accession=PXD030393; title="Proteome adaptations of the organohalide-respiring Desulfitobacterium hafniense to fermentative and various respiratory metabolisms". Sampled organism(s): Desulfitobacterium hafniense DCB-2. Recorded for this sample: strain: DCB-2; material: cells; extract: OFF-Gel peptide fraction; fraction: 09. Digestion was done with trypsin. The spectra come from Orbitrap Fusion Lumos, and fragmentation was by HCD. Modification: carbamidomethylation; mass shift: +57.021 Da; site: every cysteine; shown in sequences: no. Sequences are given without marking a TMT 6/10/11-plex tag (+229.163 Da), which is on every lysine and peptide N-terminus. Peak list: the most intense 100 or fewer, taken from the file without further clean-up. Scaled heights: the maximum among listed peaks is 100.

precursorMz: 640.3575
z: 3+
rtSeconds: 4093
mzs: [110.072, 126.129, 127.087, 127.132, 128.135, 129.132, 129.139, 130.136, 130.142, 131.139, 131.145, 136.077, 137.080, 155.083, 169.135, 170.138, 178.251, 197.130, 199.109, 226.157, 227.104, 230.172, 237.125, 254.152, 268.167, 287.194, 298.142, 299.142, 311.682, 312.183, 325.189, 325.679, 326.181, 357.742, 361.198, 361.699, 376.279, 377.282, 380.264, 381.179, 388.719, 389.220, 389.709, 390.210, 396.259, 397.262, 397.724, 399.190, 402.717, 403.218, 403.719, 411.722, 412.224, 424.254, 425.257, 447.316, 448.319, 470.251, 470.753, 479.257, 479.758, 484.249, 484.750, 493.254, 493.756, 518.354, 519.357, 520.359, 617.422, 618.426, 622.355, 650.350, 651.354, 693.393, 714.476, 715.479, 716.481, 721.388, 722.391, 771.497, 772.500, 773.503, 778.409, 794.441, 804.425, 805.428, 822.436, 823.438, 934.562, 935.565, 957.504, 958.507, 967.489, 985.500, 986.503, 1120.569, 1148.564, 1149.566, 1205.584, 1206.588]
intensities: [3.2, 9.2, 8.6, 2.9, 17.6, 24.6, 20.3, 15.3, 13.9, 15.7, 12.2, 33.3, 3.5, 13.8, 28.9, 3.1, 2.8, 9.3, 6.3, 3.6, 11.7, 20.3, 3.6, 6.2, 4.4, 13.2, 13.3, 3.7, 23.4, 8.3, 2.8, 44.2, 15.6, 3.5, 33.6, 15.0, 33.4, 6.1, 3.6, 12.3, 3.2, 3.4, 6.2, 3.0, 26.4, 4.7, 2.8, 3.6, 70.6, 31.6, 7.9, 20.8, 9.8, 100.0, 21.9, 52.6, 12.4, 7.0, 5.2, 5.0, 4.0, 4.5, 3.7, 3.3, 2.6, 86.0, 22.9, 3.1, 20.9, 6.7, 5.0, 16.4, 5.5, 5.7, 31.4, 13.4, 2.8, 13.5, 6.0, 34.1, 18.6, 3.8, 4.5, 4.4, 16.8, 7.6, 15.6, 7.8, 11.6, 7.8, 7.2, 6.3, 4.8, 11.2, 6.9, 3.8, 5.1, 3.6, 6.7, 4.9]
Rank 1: GHPEATYYGPVAAK
Match probability: 0.99
Other candidates: nothing close
PTMs: only the fixed ones
Mass error: +7.9 ppm
Share of listed intensity explained: 93%
Cleavages seen: 12 of 13
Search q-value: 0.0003
Observed mass: 1918.051 Da
Stretches of unproven order: P3-E4
Assigned peaks: 376.279 [y1+], 447.316 [y2+], 518.354 [y3+], 617.422 [y4+], 714.476 [y5+], 357.742 [y5++], 771.497 [y6+], 934.562 [y7+], 287.194 [b1+], 424.254 [b2+], 650.350 [b4+], 325.679 [b4++], 721.388 [b5+], 361.198 [b5++], 822.436 [b6+], 411.722 [b6++], 985.500 [b7+], 493.254 [b7++], 1148.564 [b8+], 1205.584 [b9+], 804.425 [b6-H2O+], 402.717 [b6-H2O++], 967.489 [b7-H2O+], 484.249 [b7-H2O++], 396.259 [a2+], 622.355 [a4+], 693.393 [a5+], 794.441 [a6+], 957.504 [a7+], 1120.569 [a8+], 127.087 [internal-GP-CO], 155.083 [internal-GP], 169.135 [internal-PV-CO], 197.130 [internal-PV], 199.109 [internal-PE-CO], 227.104 [internal-PE], 254.152 [internal-GPV], 268.167 [internal-PVA], 298.142 [internal-PEA], 325.189 [internal-GPVA], 399.190 [internal-PEAT], 110.072 [imm H], 136.077 [imm Y], 230.172 [tag ion], 126.129 [reporter ion], 127.132 [reporter ion], 128.135 [reporter ion], 129.132 [reporter ion], 129.139 [reporter ion], 130.136 [reporter ion], 130.142 [reporter ion], 131.139 [reporter ion], 131.145 [reporter ion], 137.080 [imm Y M+1], 170.138 [internal-PV-CO M+1], 299.142 [internal-PEA M+1], 326.181 [b4++ M+1], 361.699 [b5++ M+1], 377.282 [y1+ M+1], 397.262 [a2+ M+1], 403.218 [b6-H2O++ M+1], 403.719 [b6-H2O++ M+2], 412.224 [b6++ M+1], 425.257 [b2+ M+1], 448.319 [y2+ M+1], 484.750 [b7-H2O++ M+1], 493.756 [b7++ M+1], 519.357 [y3+ M+1], 520.359 [y3+ M+2], 618.426 [y4+ M+1], 651.354 [b4+ M+1], 715.479 [y5+ M+1], 716.481 [y5+ M+2], 722.391 [b5+ M+1], 772.500 [y6+ M+1], 773.503 [y6+ M+2], 805.428 [b6-H2O+ M+1], 823.438 [b6+ M+1], 935.565 [y7+ M+1], 958.507 [a7+ M+1], 986.503 [b7+ M+1], 1149.566 [b8+ M+1], 1206.588 [b9+ M+1]